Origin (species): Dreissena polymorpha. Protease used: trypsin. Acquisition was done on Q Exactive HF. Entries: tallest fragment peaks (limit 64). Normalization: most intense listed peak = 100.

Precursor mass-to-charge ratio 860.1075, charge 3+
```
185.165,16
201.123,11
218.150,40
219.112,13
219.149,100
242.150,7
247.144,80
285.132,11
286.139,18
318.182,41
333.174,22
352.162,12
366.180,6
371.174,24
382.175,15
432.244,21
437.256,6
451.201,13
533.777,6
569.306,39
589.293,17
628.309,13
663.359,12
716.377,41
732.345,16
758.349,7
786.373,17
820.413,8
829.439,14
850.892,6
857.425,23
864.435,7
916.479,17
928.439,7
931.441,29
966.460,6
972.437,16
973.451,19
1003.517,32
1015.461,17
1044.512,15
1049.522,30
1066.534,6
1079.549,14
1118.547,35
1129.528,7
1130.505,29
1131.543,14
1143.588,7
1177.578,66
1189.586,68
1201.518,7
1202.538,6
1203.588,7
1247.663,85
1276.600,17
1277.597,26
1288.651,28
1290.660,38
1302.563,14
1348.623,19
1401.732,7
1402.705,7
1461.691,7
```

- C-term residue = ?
  K, lysine.

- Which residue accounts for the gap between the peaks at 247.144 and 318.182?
  They sit 71.038 apart, and that matches alanine (A) (residue mass 71.037).

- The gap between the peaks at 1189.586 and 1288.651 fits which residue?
  Between the peaks lies a gap of 99.065, matching valine (V), for which the residue mass is 99.068.

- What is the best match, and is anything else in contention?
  {"VFAFYVHNAQLVADSSIFHVDAK": "99%"}

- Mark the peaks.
  y(2)-NH3 at 201.123, y(2) at 218.150, int. FA at 219.112, a(2) at 219.149, int. QL at 242.150, b(2) at 247.144, int. FH at 285.132, int. VAD at 286.139, b(3) at 318.182, y(3) at 333.174, int. HVD at 352.162, int. FAF at 366.180, int. AFY at 382.175, y(4) at 432.244, int. HNAQ at 451.201, y(5) at 569.306, b(10) 2+ at 589.293, b(5) at 628.309, y(6) at 716.377, b(7) at 864.435, y(8) at 916.479, y(9) at 1003.517, b(9) at 1049.522, y(10) at 1118.547, b(10) at 1177.578, y(11) at 1189.586, y(12) at 1288.651, b(11) at 1290.660, y(13) at 1401.732

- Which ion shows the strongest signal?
  m/z 219.149 corresponds to a(2), i.e. the first 2 residues (VF), charge 1+, minus CO.

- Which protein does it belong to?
  EGF-like domain-containing protein (DPMN_149418, A0A9D4FDH8), residues 22 to 44; number of other genes with the same peptide: 1.

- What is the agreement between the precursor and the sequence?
  Error in ppm: -0.4 (calculated m/z 860.1078).

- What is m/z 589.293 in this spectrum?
  m/z 589.293 is assigned as b(10) 2+, that is, the first 10 residues (VFAFYVHNAQ), charge 2+.